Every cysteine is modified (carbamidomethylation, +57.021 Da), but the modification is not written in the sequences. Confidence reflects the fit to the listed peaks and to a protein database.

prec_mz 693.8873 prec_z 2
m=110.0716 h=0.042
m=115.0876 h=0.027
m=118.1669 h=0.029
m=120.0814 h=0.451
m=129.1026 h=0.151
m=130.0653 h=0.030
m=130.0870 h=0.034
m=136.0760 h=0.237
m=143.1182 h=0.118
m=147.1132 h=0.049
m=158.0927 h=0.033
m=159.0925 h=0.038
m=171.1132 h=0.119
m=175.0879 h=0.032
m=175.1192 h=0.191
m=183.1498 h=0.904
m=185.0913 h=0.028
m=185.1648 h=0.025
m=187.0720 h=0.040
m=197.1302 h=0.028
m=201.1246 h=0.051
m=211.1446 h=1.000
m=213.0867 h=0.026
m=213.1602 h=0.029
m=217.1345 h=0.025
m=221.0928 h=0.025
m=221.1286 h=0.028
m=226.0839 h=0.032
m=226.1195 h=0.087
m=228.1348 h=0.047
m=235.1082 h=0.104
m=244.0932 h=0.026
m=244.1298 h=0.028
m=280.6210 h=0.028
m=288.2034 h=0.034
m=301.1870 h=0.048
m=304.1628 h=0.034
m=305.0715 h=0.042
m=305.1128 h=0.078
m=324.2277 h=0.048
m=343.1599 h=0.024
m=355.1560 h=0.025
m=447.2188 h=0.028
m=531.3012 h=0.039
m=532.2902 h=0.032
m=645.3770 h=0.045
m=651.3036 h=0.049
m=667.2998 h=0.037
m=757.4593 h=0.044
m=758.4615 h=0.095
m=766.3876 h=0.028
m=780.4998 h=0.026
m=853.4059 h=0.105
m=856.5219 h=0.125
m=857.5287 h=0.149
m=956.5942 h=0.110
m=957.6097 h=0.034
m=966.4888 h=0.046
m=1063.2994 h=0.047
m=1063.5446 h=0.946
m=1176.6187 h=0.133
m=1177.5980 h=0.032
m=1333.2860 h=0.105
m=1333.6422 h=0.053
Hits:
* PIIPLSVSFEER, probability 99%
Mass error: +3.3 ppm
Bond coverage: 7 of 11
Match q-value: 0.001
Source protein: Obg-like ATPase 1 (SMACR_04940, A0A8S8ZFH1)
Residues: 467-478
Taxon: Sordaria macrospora
Cleavage: one end was not made by the enzyme
Fragment ions:
175.1192 → y(1)
304.1628 → y(2)
667.2998 → y(5)
853.4059 → y(7)
966.4888 → y(8)
1063.5446 → y(9)
1176.6187 → y(10)
211.1446 → b(2)
324.2277 → b(3)
158.0927 → y(1)-NH3
183.1498 → a(2)
201.1246 → internal LS
235.1082 → internal SF
120.0814 → imm(F)

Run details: This one is from Sordaria macrospora. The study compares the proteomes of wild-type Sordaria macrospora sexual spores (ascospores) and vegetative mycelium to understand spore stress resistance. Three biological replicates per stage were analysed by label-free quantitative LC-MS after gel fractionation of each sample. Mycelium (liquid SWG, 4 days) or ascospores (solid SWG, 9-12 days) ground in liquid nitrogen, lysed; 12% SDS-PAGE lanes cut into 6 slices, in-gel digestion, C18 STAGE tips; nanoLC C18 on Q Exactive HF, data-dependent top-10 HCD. The sample: genotype: wild type; medium: SWG medium. The protease used was trypsin. Measured on Q Exactive HF (HCD).